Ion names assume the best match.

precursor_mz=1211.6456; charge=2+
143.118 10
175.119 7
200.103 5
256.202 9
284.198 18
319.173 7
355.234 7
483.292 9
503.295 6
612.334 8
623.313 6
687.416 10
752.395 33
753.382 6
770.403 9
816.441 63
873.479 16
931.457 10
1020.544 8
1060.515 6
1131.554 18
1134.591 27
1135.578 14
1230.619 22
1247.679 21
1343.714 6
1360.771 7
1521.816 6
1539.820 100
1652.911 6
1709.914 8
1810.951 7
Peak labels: y1 = 175.119, y7 = 816.441, y8 = 931.457, y9 = 1060.515, y10 = 1131.554, y11 = 1230.619, y12 = 1343.714, y14 = 1539.820, y15 = 1652.911, y16 = 1709.914, y17 = 1810.951, b2 = 284.198, b3 = 355.234, b4 = 483.292, b5 = 612.334, b7 = 770.403, y14-H2O = 1521.816, b7-H2O = 752.395, b7-NH3 = 753.382, a1 = 143.118, a2 = 256.202, int(AQ) = 200.103
Candidate sequences: {"[+57.0215]-LLAQETGLPVIVAEDPLTC[+57.0215]VAR": "70%"}

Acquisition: Digestion of the proteins employed trypsin. Instrument and fragmentation method: Q Exactive Plus, HCD.